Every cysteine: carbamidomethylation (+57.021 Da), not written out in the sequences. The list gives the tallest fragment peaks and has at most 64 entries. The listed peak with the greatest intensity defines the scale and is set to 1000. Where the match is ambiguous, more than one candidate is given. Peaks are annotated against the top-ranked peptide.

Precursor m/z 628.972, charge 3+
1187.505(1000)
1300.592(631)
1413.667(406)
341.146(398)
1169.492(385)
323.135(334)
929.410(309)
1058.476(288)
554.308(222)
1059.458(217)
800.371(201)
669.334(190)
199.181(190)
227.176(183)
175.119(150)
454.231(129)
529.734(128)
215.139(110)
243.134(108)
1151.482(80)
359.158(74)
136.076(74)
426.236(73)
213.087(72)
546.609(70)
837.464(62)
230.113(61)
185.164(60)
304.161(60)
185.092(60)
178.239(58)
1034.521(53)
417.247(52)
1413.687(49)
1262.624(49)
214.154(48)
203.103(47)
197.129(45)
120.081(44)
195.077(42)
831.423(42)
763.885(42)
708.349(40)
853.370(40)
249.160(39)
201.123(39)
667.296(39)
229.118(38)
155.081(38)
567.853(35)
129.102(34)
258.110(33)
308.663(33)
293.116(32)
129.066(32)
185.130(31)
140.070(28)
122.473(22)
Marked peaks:
175.119,y1
304.161,y2
417.247,y3
554.308,y4
669.334,y5
800.371,y6
929.410,y7
1058.476,y8
529.734,y8²⁺
1187.505,y9
1300.592,y10
1413.667,y11
763.885,y12²⁺
359.158,b3
1169.492,y9-H2O
213.087,b2-H2O
341.146,b3-H2O
454.231,b4-H2O
203.103,a2
199.181,internal IL-CO
215.139,internal LE-CO
227.176,internal IL
230.113,internal TQ
243.134,internal LE
Possible sequences:
- ETQILLEEEMDHIER | 0.99
Modified residues: none
Intensity explained: 73%
Protein: Uncharacterized protein LOC113502290 isoform X1 (LOC113502290, A0A7E5WHH4)
Position in protein: 1296-1310
Protein's organism: Trichoplusia ni
Neutral mass: 1883.894 Da
Stretches of unproven order: E1-Q3

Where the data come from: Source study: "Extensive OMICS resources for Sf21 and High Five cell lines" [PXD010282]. The study's record names Spodoptera frugiperda and Trichoplusia ni. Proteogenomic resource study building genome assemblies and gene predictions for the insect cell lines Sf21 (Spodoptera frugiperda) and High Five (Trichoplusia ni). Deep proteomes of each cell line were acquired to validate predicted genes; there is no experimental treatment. Conditions of this sample: strain: High Five; material: cells; extract: tryptic peptides, high pH reversed-phase prefractionated; method: MaxQuant Andromeda peak list, HCD FTMS. Peptides were generated by digestion with trypsin. Charge deconvolution was applied to those fragments whose charge was readable.